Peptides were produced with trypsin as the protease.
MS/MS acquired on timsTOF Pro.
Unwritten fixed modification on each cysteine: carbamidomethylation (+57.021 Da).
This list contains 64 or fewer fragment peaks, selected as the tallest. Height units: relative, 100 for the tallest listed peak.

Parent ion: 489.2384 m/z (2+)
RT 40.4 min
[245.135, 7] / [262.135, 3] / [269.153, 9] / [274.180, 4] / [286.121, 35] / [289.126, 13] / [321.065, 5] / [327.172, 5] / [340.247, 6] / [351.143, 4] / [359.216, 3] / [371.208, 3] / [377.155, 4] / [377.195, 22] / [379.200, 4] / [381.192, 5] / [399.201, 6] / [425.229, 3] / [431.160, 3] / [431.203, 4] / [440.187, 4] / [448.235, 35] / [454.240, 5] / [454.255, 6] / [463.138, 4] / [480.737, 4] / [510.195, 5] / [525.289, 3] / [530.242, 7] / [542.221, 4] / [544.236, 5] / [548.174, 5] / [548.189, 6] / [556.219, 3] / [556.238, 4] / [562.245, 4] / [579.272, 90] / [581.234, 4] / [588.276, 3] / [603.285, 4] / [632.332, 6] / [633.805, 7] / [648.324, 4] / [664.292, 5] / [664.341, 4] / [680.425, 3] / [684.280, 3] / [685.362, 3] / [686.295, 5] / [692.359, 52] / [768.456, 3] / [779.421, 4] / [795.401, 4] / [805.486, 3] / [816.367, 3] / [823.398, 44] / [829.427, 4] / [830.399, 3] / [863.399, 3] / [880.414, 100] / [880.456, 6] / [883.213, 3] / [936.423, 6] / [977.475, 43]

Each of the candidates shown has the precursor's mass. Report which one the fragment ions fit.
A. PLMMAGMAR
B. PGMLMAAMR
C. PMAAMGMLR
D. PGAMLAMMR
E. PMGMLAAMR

Candidate B, PGMLMAAMR.

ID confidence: 99%
Ions assigned: 286.121 b3, 371.208 a4, 377.195 y3, 381.192 b4-H2O, 399.201 b4, 431.203 y4-NH3, 448.235 y4, 530.242 b5, 562.245 y5-NH3, 579.272 y5, 692.359 y6, 823.398 y7, 863.399 y8-NH3, 880.414 y8, 977.475 precursor